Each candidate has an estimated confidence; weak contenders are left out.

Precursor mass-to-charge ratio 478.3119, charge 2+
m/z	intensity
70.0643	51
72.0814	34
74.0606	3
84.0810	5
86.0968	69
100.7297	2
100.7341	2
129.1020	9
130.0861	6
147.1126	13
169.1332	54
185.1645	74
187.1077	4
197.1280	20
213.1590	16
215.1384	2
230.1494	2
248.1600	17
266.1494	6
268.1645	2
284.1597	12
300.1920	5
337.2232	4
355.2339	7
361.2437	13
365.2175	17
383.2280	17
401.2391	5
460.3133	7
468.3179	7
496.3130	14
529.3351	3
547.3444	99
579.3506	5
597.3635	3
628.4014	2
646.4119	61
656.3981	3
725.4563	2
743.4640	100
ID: LVPVSVLTK
How sure: 0.99
PTMs: none
Chemical formula: C45H82N10O12
Theoretical neutral mass: 954.6114 Da
Bond coverage: 7 of 8
From protein: Putative merlin/moesin/ezrin/radixin (G4VND1)
Protein positions: 4-12
Precursor neutral mass: 954.609 Da
Residues the ladder does not order: L1-V2
Ions assigned:
mz,ion
70.0643,imm P
72.0814,imm V
74.0606,imm T
84.0810,imm K-NH3
86.0968,imm L/I
129.1020,y1-H2O
130.0861,y1-NH3
147.1126,y1
169.1332,int(VP-CO)
185.1645,a2
187.1077,int(VS)
197.1280,int(VP)
213.1590,b2
215.1384,int(LT)
230.1494,y2-H2O
248.1600,y2
266.1494,int(PVS-H2O)
284.1597,int(PVS)
300.1920,int(SVL)
361.2437,y3
383.2280,int(VPVS)
401.2391,int(SVLT)
460.3133,y4
468.3179,a5
496.3130,b5
529.3351,y5-H2O
547.3444,y5
597.3635,int(PVSVLT)
628.4014,y6-H2O
646.4119,y6
725.4563,y7-H2O
743.4640,y7

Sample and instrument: Organism: Schistosoma mansoni. Protease for the digest: trypsin. Instrument: Q Exactive HF.